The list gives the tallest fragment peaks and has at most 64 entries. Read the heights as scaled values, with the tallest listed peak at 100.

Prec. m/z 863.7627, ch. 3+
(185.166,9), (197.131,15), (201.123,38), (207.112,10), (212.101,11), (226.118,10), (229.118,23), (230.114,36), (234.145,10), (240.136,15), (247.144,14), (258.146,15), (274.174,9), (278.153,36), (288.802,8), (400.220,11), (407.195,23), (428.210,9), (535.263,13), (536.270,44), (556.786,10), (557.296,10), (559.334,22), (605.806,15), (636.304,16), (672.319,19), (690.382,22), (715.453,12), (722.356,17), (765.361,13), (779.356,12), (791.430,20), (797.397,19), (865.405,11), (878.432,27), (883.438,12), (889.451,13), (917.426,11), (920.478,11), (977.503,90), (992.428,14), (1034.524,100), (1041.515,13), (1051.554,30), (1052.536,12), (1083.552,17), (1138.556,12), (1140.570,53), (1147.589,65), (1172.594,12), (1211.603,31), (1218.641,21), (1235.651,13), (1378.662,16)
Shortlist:
* AAAN[Deamidated]GHIIDIYAC[Carbamidomethyl]ALDQTGLLEMK, leaning, 80%
Neutral mass: 2588.266 Da
Labelled peaks: y9 = 1034.524 | b10 = 977.503 | y10 = 1147.589 | b11 = 1140.570 | ID-CO internal = 201.123 | y2 = 278.153 | QT internal = 230.114 | b12 = 1211.603 | ID internal = 229.118 | y3 = 407.195 | y6 = 690.382 | y11 = 1218.641 | y7 = 791.430 | b7 = 636.304 | y12 = 1378.662 | QT-H2O internal = 212.101 | QTGL internal = 400.220 | ALDQ internal = 428.210

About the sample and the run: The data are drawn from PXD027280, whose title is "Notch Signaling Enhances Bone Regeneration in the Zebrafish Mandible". This sample is of Danio rerio origin. Experimental condition: material: regenerating mandible tissue. Proteolysis: trypsin. The mass spectrometer used for acquisition was Q Exactive HF. Processing: isotope clusters collapsed and converted to charge 1; other peaks left as measured.